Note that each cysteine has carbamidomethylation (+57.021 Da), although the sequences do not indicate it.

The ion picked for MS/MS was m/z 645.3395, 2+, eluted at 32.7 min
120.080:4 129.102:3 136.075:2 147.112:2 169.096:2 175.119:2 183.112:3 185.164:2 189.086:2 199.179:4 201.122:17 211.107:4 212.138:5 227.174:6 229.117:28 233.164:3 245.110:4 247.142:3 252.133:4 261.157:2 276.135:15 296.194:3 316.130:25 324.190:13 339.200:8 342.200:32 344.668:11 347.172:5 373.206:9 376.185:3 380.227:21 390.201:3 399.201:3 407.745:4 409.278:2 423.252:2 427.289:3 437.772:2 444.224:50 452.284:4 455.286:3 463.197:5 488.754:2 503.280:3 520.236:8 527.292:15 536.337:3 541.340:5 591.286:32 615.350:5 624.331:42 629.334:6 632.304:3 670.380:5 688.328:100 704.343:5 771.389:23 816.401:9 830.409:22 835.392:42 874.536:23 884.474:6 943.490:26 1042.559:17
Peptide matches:
- EVLLFPAM[+15.9949]KPE (confidence 99%)
Explained intensity: 64%; Backbone bonds with an ion: 8 of 10; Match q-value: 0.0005
Assigned peaks:
120.080  immonium F
169.096  int PA
199.179  int LL-CO
201.122  a2
211.107  b2-H2O
227.174  int LL
229.117  b2
233.164  int LF-CO
245.110  y2
261.157  int LF
276.135  int M[+15.9949]K
316.130  int PAM[+15.9949]
324.190  b3-H2O
342.200  b3
344.668  y6^2
347.172  int AM[+15.9949]K
373.206  y3
427.289  a4
444.224  int PAM[+15.9949]K
455.286  b4
463.197  int FPAM[+15.9949]
520.236  y4
591.286  y5
624.331  y6-CH4SO
688.328  y6
835.392  y7

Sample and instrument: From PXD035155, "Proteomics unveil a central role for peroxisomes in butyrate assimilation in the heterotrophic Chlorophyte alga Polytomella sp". Sample organism: Polytomella sp. SAG 198.80. The sample: strain: SAG 198.80; material: cells; medium: HAP medium with acetate (1 gC/L); time: exponential growth phase. The peptides result from digestion with trypsin. Acquisition instrument: Q Exactive HF.